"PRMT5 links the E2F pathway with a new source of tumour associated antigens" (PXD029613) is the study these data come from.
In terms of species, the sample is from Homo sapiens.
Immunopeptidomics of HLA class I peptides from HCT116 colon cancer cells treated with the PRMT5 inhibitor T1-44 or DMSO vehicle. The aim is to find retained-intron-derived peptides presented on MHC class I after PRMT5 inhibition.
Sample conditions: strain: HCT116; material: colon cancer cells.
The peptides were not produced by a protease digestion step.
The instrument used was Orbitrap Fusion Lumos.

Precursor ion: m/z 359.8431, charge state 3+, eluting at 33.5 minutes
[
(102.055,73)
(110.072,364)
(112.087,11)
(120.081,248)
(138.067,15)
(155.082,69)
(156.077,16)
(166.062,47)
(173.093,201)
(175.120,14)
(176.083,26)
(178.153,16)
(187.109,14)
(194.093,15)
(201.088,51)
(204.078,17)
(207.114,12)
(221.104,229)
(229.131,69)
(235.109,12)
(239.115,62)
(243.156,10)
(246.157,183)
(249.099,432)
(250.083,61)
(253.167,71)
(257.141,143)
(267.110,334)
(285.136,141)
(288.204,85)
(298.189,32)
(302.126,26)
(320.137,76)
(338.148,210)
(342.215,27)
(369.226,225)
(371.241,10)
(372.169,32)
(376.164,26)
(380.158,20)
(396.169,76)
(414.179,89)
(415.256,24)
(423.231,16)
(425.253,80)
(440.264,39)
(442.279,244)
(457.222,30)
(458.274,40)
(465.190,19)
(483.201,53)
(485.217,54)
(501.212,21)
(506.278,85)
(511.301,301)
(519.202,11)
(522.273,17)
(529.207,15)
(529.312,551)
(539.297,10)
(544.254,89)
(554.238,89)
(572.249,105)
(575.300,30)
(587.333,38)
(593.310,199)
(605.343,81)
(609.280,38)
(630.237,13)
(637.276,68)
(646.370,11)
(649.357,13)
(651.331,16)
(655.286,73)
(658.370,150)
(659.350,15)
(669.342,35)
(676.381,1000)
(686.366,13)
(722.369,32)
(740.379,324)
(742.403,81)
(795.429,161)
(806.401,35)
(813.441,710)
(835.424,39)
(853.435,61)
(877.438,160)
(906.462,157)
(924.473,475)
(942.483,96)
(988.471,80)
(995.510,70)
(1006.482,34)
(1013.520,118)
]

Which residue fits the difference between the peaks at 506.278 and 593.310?
The separation is 87.032, consistent with serine (S) at residue mass 87.032.

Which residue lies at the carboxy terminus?
A, that is, alanine.

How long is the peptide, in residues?
Residues: 9.

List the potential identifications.
AEHFSM(ox)IRA (confidence 0.99)

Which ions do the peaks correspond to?
* 102.06 = imm. E
* 110.07 = imm. H
* 112.09 = imm. R-NH3
* 120.08 = imm. F
* 173.09 = a2
* 201.09 = b2
* 229.13 = y2-NH3
* 246.16 = y2
* 320.14 = b3-H2O
* 338.15 = b3
* 342.22 = y3-NH3
* 372.17 = internal HFS
* 396.17 = internal EHF-H2O
* 414.18 = internal EHF
* 442.28 = y4-CH4SO
* 457.22 = a4
* 485.22 = b4
* 501.21 = internal EHFS
* 506.28 = y4
* 519.20 = internal HFSM(ox)
* 529.31 = y5-CH4SO
* 544.25 = a5
* 554.24 = b5-H2O
* 572.25 = b5
* 575.30 = y5-H2O
* 593.31 = y5
* 655.29 = b6-CH4SO
* 676.38 = y6-CH4SO
* 722.37 = y6-H2O
* 740.38 = y6
* 813.44 = y7-CH4SO
* 877.44 = y7
* 924.47 = b8-CH4SO
* 942.48 = y8-CH4SO
* 988.47 = b8
* 1006.48 = y8

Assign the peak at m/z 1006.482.
m/z 1006.482 is assigned as y8, that is, the last 8 residues (EHFSMIRA), charge 1+.

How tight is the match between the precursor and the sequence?
The theoretical value, m/z 359.8430, yields a relative error of +0.1 ppm.